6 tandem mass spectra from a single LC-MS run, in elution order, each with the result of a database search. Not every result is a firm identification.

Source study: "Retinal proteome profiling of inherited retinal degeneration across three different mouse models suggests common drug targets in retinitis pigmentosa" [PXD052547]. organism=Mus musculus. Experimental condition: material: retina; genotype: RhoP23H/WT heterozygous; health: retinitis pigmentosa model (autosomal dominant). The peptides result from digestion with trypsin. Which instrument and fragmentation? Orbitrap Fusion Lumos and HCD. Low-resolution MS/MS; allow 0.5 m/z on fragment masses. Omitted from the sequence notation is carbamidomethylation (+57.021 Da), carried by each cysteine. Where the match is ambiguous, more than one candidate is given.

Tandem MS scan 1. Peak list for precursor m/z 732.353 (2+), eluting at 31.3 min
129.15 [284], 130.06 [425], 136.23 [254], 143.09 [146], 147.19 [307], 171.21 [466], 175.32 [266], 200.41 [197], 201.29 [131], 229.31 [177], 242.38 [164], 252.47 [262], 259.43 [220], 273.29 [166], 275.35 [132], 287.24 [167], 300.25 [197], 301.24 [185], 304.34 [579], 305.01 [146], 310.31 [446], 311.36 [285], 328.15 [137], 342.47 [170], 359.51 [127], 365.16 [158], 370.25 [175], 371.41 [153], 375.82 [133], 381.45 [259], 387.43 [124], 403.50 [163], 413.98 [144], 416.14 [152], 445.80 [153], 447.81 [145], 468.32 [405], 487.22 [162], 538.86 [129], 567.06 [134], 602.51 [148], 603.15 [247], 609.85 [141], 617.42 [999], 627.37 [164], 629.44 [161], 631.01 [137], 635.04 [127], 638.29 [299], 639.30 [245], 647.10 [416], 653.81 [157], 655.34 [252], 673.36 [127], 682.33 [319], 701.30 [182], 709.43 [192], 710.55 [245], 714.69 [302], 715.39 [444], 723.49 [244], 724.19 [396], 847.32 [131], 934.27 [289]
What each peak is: nothing assigned
Putative peptide: no reliable match
Neutral mass: 1462.691 Da

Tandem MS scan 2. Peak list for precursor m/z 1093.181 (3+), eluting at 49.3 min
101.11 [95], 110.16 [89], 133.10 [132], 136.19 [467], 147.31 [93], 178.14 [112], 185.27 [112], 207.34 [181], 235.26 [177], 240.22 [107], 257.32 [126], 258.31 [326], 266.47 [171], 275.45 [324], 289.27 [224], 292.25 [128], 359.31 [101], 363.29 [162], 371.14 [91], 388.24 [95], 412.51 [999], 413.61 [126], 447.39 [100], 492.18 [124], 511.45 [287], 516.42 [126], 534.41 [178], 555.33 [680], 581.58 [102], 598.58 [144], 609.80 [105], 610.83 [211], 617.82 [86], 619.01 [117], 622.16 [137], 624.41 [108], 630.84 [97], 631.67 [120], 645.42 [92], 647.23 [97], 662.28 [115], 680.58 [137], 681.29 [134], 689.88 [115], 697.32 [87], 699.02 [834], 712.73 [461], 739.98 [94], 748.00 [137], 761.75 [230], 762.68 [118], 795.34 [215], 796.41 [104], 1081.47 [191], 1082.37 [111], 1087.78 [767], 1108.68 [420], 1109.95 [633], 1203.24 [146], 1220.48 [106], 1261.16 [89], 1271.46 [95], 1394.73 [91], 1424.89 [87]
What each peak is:
110.16	imm(H)
136.19	imm(Y)
147.31	y1
235.26	b2
257.32	y2-H2O
258.31	y2-NH3
275.45	y2
363.29	b3
412.51	y3
413.61	y3 isotope
492.18	b4
511.45	y4
619.01	y17^3+ or y11^2+
624.41	y5
630.84	b12^2+
680.58	b6
699.02	y12^2+
712.73	b13^2+
795.34	y7
796.41	y7 isotope
1081.47	y20^2+
1108.68	y10
1261.16	b24-H2O^2+
Putative peptide: AYQETSGHLESGYVISGTCQPSEGNLVHQK via the M+1 peak
Posterior probability: 0.55
Close rivals: AYQETSGHLESGYVISGTCQPSEGN[+0.9840]LVHQK (0.25); AYQETSGHLESGYVISGTCQ[+0.9840]PSEGNLVHQK (0.05)
Neutral mass: 3276.521 Da (M+1 peak)

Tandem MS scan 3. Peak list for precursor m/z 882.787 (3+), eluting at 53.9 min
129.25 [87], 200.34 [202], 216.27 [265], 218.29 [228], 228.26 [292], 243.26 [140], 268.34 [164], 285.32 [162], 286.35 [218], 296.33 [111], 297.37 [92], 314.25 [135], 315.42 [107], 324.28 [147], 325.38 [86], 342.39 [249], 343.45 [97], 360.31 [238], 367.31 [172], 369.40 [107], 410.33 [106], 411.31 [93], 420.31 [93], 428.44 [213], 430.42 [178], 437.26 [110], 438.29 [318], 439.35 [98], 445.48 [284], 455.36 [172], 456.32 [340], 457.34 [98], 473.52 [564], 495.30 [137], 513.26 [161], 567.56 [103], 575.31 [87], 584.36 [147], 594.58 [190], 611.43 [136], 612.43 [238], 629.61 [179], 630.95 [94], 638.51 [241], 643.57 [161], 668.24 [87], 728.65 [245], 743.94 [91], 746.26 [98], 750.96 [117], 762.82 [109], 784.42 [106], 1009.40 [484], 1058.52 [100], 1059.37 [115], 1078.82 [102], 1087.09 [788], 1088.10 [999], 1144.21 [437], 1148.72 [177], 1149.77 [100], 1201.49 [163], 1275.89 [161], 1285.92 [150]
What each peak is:
129.25	y1-H2O
200.34	y2-H2O
218.29	y2
228.26	b3-H2O
342.39	b4-H2O
360.31	b4
430.42	y4
455.36	b5-H2O
456.32	b5-NH3
457.34	b5-NH3 isotope
473.52	b5
611.43	b7-H2O
612.43	b7-NH3
629.61	b7
643.57	y12^2+
728.65	y7
1009.40	y19^2+
1087.09	y21^2+
1148.72	y11
1149.77	y11 isotope
1285.92	y12
Putative peptide: GSTNLGVNQAGFTLHSAVYAARPDAK via the M+1 peak
Posterior probability: 0.85
Close rivals: nothing close
Bond coverage: 8 of 25 | Neutral mass: 2645.339 Da (M+1 peak)

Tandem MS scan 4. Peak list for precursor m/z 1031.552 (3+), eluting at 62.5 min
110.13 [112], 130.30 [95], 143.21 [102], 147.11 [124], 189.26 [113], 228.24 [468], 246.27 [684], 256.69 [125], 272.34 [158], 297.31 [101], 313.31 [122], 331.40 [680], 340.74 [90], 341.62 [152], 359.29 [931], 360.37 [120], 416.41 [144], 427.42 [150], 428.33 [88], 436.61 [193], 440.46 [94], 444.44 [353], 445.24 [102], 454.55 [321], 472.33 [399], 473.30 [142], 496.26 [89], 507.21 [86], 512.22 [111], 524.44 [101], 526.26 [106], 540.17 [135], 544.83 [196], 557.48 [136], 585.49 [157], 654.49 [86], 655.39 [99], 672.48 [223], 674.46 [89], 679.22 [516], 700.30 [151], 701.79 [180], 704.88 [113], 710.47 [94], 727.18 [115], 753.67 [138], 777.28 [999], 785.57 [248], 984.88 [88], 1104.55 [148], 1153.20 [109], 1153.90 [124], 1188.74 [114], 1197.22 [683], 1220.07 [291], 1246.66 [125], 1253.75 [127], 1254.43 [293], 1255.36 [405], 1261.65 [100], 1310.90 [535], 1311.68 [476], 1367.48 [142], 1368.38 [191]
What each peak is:
110.13	imm(H)
147.11	y1
189.26	b2
228.24	y2-H2O or b3-H2O
246.27	y2
359.29	y3 or b4
416.41	y4
472.33	b5
473.30	b5 isotope
524.44	y9^2+
557.48	a6
585.49	b6
654.49	y6-H2O
655.39	y6-NH3
672.48	y6
679.22	y12^2+
700.30	b7
777.28	y14^2+
785.57	y7
1104.55	y10 or b22^2+
1153.20	y22^2+
1254.43	y24^2+
1310.90	y25^2+
1367.48	y26^2+ or b27^2+
Putative peptide: STGLILDSGATHTTAIPVHDGYVLQQGIVK via the M+1 peak
Posterior probability: 0.80
Close rivals: nothing close
Neutral mass: 3091.634 Da (M+1 peak)

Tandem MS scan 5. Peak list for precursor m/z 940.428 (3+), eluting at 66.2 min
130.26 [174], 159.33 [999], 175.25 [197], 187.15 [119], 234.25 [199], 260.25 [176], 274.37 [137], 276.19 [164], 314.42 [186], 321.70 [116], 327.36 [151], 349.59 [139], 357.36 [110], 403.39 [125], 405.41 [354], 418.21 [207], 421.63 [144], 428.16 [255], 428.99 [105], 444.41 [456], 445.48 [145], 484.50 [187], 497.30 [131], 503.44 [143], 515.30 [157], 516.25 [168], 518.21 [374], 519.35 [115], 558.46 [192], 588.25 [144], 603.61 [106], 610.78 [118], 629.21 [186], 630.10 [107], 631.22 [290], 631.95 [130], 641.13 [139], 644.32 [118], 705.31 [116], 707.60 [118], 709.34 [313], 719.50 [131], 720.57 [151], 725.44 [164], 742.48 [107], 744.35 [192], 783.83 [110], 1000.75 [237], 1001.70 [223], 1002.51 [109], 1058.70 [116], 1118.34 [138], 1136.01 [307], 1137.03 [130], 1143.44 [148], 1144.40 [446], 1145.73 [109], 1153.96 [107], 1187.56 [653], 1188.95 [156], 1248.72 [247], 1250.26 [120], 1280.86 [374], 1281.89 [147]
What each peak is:
159.33	imm(W)
234.25	y2
260.25	b3
444.41	y4
445.48	y4 isotope
484.50	y9^2+
515.30	b5-H2O
558.46	y5
641.13	y12^2+
705.31	b7
709.34	y13^2+
742.48	y7
1000.75	y18^2+
1280.86	y12
1281.89	y12 isotope
Putative peptide: DGSWSGDNPDSPWHPESPQLANPLSK via the M+1 peak
Posterior probability: 0.70
Close rivals: DGSWSGDN[+0.9840]PDSPWHPESPQLANPLSK (0.15)
Neutral mass: 2818.262 Da (M+1 peak)

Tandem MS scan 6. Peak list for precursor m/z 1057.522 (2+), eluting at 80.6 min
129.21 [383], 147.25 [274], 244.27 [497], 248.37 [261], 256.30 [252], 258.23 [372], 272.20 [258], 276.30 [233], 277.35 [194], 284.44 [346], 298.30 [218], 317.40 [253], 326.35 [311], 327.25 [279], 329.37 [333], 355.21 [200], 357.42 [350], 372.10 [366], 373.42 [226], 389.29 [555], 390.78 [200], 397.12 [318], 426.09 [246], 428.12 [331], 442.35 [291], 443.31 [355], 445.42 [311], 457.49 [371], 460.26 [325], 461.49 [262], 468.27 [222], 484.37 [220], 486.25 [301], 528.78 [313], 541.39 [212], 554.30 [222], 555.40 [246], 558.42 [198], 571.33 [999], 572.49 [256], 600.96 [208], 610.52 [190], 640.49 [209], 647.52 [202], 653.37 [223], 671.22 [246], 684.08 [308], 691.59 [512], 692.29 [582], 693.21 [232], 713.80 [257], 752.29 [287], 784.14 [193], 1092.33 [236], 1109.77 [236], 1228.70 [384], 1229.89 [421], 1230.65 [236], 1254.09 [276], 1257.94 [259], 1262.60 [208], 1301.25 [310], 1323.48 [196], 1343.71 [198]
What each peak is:
129.21	y1-H2O
147.25	y1
244.27	b3
317.40	y3
357.42	b4
445.42	y4
468.27	b5-H2O
486.25	b5
541.39	y5-NH3
558.42	y5
1228.70	y10
1343.71	y11
Putative peptide: GEGLQ[+0.9840]EGVDWLQDQIQAVK
Posterior probability: 0.40
Close rivals: GEGLQEGVDWLQDQIQAVK via the M+1 peak (0.25); GEGLQEGVDWLQ[+0.9840]DQIQAVK (0.10); GEGLQEGVDWLQDQ[+0.9840]IQAVK (0.05)
Neutral mass: 2113.029 Da